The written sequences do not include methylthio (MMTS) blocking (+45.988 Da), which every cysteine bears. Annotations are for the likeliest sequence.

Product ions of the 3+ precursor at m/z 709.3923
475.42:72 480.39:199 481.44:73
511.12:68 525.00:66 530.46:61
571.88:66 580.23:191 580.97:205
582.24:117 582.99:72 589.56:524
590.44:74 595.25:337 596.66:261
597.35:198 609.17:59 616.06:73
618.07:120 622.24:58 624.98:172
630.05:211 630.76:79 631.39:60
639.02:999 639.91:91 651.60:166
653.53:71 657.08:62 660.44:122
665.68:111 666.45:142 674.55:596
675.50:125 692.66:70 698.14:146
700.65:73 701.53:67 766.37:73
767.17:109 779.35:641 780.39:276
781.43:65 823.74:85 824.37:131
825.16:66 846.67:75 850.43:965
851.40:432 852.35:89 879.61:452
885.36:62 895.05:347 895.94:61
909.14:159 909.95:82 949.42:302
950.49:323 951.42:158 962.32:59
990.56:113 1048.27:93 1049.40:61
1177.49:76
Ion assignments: 475.42 [y(9)++], 580.23 [b(11)-H2O++], 582.99 [y(11)++], 589.56 [b(11)++], 595.25 [y(5)+], 639.02 [b(12)++], 674.55 [b(13)++], 766.37 [b(15)++], 779.35 [y(7)+], 780.39 [y(7)+ 13C], 824.37 [b(16)++], 850.43 [y(8)+], 851.40 [y(8)+ 13C], 909.14 [b(18)++], 949.42 [y(9)+], 950.49 [y(18)++], 990.56 [b(19)++], 1177.49 [b(11)+]
Match: ILNVLHSNASQVAALDLGYK
Reliability: 99%
Molecular formula: C95H156N26O29; Error: +0.9 ppm; Share of listed intensity explained: 54%; Bonds covered: 9 of 19; Observed mass: 2125.155 Da

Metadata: Sampled organism(s): Bemisia tabaci. Sample details: material: whole adult insects; medium: cotton seedlings. Cleavage enzyme: trypsin. The mass spectrometer used for acquisition was LTQ Orbitrap Velos. Fragment m/z values are accurate only to about 0.5.